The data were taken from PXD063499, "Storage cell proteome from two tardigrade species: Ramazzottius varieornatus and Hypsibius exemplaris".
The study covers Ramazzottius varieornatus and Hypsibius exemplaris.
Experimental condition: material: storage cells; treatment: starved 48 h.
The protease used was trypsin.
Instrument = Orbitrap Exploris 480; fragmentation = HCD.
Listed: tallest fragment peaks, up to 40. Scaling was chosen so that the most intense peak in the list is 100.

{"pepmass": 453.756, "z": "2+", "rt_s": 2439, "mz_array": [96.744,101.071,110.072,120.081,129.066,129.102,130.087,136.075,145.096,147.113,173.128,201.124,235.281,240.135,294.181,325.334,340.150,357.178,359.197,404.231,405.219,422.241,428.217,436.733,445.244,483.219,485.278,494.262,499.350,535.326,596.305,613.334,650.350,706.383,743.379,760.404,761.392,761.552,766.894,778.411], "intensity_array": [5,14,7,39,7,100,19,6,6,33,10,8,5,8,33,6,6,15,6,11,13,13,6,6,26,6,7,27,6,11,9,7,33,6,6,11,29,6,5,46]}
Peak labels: 147.113 y1+ +K, 294.181 y2+ +F, 422.241 y3+ +Q, 535.326 y4+ +I, 650.350 y5+ +D, 778.411 y6+ +Q, 485.278 b4+, 613.334 b5+ +Q, 760.404 b6+ +F, 129.102 y1-H2O+, 130.087 y1-NH3+, 404.231 y3-H2O+, 405.219 y3-NH3+, 761.392 y6-NH3+, 240.135 b2-NH3+, 596.305 b5-NH3+, 743.379 b6-NH3+, 445.244 precursor-NH3++, 357.178 internal QDI, 101.071 imm(Q), 120.081 imm(F)
Suggested sequence: KQDIQFK (prob. 0.99)
Modifications: none
Chemical formula: C41H67N11O12
Cleavages seen: 6 of 6
Measured neutral mass: 905.497 Da
Cleavage: one end was not made by the enzyme
Order taken from the database: none